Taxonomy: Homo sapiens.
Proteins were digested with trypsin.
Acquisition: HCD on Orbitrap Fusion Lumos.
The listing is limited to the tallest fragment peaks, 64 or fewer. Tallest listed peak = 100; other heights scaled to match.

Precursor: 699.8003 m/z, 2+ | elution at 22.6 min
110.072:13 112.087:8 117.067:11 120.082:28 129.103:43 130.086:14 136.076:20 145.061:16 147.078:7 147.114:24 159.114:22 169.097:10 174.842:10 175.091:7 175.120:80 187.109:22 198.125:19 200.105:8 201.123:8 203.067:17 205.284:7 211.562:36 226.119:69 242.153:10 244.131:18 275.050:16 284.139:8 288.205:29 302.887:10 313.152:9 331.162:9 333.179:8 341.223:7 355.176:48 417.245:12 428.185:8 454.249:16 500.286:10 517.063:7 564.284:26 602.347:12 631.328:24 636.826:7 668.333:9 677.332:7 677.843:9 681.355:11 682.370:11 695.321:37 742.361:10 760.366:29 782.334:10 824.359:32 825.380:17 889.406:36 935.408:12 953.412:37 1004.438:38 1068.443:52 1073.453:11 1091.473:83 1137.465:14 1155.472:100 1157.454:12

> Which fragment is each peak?
175.120 [y1+ +R] | 288.205 [y2+ +L] | 417.245 [y3+ +E] | 564.284 [y4+ +M[Oxidation]] | 695.321 [y5+ +M] | 824.359 [y6+ +E] | 953.412 [y7+ +E] | 1068.443 [y8+ +D] | 1155.472 [y9+ +S] | 145.061 [b2+ +GS] | 244.131 [b3+ +V] | 331.162 [b4+ +S] | 500.286 [y4-CH4SO+] | 631.328 [y5-CH4SO+] | 760.366 [y6-CH4SO+] | 889.406 [y7-CH4SO+] | 935.408 [y7-H2O+] | 1004.438 [y8-CH4SO+] | 1091.473 [y9-CH4SO+] | 1137.465 [y9-H2O+] | 226.119 [b3-H2O+] | 313.152 [b4-H2O+] | 428.185 [b5-H2O+] | 117.067 [a2+] | 159.114 [int(SV-CO)] | 169.097 [int(SV-H2O)] | 187.109 [int(SV)] | 203.067 [int(SD)] | 112.087 [imm R-NH3]

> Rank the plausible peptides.
1) GSVSDEEMM[Oxidation]ELR | very likely

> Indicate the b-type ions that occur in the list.
b2, b3 and b4.

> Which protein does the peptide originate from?
Plastin-2 (LCP1, P13796), residues 4 to 15.

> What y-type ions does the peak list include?
y1, y2, y3, y4, y5, y6, y7, y8 and y9.

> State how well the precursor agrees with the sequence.
Taking 699.7974 as the calculated m/z, the error equals +4.1 ppm.